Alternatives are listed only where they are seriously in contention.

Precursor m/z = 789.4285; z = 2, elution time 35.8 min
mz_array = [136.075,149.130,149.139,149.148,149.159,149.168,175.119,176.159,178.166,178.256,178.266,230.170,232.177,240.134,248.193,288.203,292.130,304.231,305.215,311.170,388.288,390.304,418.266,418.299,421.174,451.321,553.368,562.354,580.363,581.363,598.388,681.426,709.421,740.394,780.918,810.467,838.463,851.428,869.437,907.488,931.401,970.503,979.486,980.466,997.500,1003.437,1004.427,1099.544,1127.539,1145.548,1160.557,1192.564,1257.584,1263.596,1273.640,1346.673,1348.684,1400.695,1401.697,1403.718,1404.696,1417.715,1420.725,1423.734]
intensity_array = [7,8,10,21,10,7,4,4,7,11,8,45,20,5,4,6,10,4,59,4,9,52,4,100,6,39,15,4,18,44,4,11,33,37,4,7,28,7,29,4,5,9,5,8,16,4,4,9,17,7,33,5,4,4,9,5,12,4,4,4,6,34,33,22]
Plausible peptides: {"(tmtpro)-LYQEC(cam)EK(tmtpro)": "high"}
Precursor mass error: +0.5 ppm; Backbone bonds with an ion: 6 of 6; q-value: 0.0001; Species: Mus musculus
Peak labels:
mz,ion
136.075,imm. Y
292.130,int(YQ)
305.215,whole tag
390.304,a1
418.299,b1
421.174,int(YQE)
451.321,y1
553.368,a2
562.354,y2-H2O
580.363,y2
581.363,b2
681.426,a3
709.421,b3
740.394,y3
780.918,p-NH3++
810.467,a4
838.463,b4
851.428,y4-H2O
869.437,y4
979.486,y5-H2O
997.500,y5
1099.544,a6
1127.539,b6
1160.557,y6

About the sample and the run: The analysed material came from Mus musculus. Proteolysis: trypsin. The spectra come from Orbitrap Fusion Lumos, and fragmentation was by HCD.